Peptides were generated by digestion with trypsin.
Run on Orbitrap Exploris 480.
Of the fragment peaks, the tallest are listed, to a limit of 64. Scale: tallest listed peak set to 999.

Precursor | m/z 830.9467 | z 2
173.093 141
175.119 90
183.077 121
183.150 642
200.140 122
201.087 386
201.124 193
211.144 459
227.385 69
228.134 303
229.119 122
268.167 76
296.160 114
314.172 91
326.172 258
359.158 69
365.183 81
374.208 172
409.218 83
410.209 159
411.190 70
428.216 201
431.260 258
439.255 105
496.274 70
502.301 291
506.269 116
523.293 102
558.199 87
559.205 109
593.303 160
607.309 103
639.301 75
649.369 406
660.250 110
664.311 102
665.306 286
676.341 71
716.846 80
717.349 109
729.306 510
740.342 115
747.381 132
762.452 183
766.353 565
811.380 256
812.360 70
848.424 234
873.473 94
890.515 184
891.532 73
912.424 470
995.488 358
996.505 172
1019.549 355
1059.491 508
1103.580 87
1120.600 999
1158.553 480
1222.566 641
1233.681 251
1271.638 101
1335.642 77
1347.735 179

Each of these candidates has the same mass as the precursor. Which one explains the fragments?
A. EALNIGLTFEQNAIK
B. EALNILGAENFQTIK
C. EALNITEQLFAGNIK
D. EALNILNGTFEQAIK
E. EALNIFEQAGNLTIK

Option C. Matching the b and y ions to the spectrum gives 6 for A, 6 for B, 12 for C, 6 for D and 6 for E.

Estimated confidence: high, 99%
Fragment annotation:
y4+	431.260
y5+	502.301
y6+	649.369
y7+	762.452
y8+	890.515
y9+	1019.549
y10+	1120.600
y11+	1233.681
y12+	1347.735
b2+	201.087
b3+	314.172
b4+	428.216
y8-NH3+	873.473
y10-NH3+	1103.580
b2-H2O+	183.077
b3-H2O+	296.160
b4-H2O+	410.209
b4-NH3+	411.190
b5-H2O+	523.293
b9-NH3+	995.488
a2+	173.093
int(TEQ)	359.158